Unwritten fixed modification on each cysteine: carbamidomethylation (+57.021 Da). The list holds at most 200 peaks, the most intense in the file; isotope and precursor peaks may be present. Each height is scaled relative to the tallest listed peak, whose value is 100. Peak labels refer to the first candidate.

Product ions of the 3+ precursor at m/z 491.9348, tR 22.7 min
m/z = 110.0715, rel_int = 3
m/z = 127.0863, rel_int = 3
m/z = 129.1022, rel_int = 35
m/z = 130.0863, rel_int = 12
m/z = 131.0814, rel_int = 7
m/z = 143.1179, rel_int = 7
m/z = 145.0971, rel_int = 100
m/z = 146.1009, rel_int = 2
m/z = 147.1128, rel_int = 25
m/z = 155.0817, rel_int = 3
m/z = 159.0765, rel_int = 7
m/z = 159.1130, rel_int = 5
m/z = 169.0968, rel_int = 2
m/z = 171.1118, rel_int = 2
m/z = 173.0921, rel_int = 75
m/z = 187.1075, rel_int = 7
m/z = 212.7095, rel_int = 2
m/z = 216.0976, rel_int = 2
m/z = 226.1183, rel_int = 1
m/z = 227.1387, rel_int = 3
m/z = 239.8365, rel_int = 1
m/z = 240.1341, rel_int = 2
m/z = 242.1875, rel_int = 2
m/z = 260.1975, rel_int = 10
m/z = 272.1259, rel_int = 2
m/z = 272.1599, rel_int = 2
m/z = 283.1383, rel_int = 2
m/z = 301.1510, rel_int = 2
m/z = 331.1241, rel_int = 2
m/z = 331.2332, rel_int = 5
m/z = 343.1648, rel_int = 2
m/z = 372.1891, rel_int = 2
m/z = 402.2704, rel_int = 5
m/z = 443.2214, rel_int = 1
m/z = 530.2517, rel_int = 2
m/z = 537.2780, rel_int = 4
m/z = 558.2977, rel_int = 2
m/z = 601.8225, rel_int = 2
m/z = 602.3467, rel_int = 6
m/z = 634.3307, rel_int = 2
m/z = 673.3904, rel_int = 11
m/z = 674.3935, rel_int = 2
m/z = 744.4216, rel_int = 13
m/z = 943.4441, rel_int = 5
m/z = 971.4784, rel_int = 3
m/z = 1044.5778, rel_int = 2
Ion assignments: 147.1128 is y1 +K; 260.1975 is y2 +L; 331.2332 is y3 +A; 402.2704 is y4 +A; 602.3467 is y6 +AE; 673.3904 is y7 +A; 744.4216 is y8 +A; 1044.5778 is y11 +GDK; 558.2977 is y12++ +A; 601.8225 is y13++ +S; 173.0921 is b2 +TA; 272.1599 is b3 +V; 129.1022 is y1-H2O; 130.0863 is y1-NH3; 242.1875 is y2-H2O; 155.0817 is b2-H2O; 145.0971 is a2; 131.0814 is int(SA-CO); 143.1179 is int(AV-CO); 159.0765 is int(SA); 159.1130 is int(VS-CO); 169.0968 is int(VS-H2O); 171.1118 is int(AV); 187.1075 is int(VS); 216.0976 is int(SAG); 272.1259 is int(AAE); 301.1510 is int(GDK); 331.1241 is int(SAGD); 372.1891 is int(AGDK); 146.1009 is a2 isotope; 674.3935 is y7 isotope
Peptide call: TAVSAGDKAAAEAALK (confidence 0.99)
Modified residues: none | Elemental formula: C62H108N18O23 | Theoretical neutral mass: 1472.7835 Da | Error: -0.6 ppm | Intensity explained: 91% | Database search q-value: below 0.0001 | Protein match: Small ribosomal subunit protein bS20 (rpsT, A0A4Y4B5S7) | Location: 37-52 | Neutral mass: 1472.783 Da

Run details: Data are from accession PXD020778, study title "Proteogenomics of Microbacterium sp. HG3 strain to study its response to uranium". The sample was sourced from Microbacterium sp. Digested with trypsin. MS used: Q Exactive HF.